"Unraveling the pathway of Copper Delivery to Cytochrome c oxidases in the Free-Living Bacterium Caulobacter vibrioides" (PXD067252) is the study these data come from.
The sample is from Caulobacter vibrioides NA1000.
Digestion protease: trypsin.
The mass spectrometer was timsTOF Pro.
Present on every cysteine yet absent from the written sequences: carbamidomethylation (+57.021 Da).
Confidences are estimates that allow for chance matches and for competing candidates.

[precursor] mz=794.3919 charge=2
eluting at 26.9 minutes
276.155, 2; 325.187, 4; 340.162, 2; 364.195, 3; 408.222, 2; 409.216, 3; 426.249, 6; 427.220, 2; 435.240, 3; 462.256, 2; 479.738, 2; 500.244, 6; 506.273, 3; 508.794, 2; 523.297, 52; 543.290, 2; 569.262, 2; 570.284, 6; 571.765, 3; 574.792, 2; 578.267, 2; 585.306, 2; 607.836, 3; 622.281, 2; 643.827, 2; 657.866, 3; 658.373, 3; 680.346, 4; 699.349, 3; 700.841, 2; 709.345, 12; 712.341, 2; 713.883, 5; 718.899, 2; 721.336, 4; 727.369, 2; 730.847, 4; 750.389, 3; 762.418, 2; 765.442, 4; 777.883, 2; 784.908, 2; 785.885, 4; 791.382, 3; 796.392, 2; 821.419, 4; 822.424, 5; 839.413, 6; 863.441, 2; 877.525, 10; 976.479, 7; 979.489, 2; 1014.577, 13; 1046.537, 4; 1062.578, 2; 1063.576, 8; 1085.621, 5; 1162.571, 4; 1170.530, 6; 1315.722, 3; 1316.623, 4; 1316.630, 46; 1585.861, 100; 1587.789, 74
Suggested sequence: GLTPGWHAAHFHEK, high, 99%
Chemical formula: C74H102N22O18; Mass error: -3.1 ppm; Explained intensity: 35%; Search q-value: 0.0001; Measured neutral mass: 1586.769 Da
Fragment assignments: 276.155 y_2, 408.222 b_5-18, 479.738 y_8-18(2+), 700.841 y_12-17(2+), 709.345 y_12(2+), 712.341 b_13-18(2+), 721.336 b_13(2+), 785.885 p-17(2+), 821.419 y_7-18, 839.413 y_7, 976.479 y_8, 1162.571 y_9, 1316.630 y_11, 1587.789 p
Likely interfering peptide: AAQTQAHIQIPPGPR [z=2] - 426.249 y_4, 500.244 b_5, 523.297 y_5, 877.525 y_8, 1062.578 b_10, 1085.621 y_10